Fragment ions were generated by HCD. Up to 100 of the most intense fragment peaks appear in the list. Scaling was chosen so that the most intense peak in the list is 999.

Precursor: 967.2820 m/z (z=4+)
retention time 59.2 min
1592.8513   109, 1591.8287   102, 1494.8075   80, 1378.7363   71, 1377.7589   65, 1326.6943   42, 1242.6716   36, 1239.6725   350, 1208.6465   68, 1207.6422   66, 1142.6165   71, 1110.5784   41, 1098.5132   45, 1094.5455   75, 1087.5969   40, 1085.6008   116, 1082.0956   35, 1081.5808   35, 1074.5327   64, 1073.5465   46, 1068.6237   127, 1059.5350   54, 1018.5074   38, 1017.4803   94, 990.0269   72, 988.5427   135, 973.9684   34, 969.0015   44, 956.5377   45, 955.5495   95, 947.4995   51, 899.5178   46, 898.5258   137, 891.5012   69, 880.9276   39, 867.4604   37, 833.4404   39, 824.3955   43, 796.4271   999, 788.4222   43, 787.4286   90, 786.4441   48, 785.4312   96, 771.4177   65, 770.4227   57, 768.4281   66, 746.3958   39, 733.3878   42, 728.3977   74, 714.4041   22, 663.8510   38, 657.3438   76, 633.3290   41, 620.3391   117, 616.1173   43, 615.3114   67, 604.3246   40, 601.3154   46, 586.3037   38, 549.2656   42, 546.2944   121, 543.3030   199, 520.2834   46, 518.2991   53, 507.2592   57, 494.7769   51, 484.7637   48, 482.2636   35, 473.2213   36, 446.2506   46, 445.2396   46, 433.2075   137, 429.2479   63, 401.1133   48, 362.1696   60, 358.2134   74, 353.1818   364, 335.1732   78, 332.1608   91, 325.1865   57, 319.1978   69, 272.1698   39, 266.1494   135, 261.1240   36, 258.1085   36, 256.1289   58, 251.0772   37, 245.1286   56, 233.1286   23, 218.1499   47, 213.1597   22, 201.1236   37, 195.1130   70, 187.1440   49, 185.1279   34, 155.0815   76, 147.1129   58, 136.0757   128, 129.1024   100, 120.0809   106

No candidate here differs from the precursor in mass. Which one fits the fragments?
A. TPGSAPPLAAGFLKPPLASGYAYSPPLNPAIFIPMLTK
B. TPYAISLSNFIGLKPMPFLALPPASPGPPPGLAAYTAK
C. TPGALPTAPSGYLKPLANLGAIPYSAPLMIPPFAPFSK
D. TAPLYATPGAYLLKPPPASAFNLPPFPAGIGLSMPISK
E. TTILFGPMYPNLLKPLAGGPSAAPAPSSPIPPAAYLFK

B, namely TPYAISLSNFIGLKPMPFLALPPASPGPPPGLAAYTAK. For the b and y ions, the match counts are 2 for A, 30 for B, 3 for C, 2 for D and 1 for E.

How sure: 99%
Labelled peaks: 120.0809 immonium F, 129.1024 y1-H2O, 136.0757 immonium Y, 147.1129 y1, 155.0815 PG internal, 185.1279 AI internal, 195.1130 PP internal, 201.1236 y2-NH3, 218.1499 y2, 233.1286 PY-CO internal, 245.1286 PF internal, 256.1289 PAS internal, 261.1240 PY internal, 266.1494 PPA internal, 319.1978 y3, 332.1608 PYA internal, 353.1818 PPAS internal, 358.2134 PFL internal, 362.1696 b3, 429.2479 PFLA internal, 433.2075 b4, 446.2506 y9++, 473.2213 PMPF internal, 482.2636 y4, 494.7769 y10++, 507.2592 PPASPG internal, 518.2991 a5, 543.3030 y11++, 546.2944 b5, 586.3037 PMPFL internal, 615.3114 b6-H2O, 620.3391 y13++, 633.3290 b6, 657.3438 PMPFLA internal, 663.8510 y14++, 728.3977 b7-H2O, 746.3958 b7, 787.4286 y17-H2O++, 796.4271 y17++, 833.4404 b8, 867.4604 b16++, 891.5012 y9, 947.4995 b9, 988.5427 y10, 1081.5808 b20++, 1085.6008 y11, 1094.5455 b10, 1142.6165 y12, 1207.6422 b11, 1208.6465 b11 M+1, 1239.6725 y13, 1326.6943 y14, 1377.7589 b13, 1494.8075 y16, 1591.8287 y17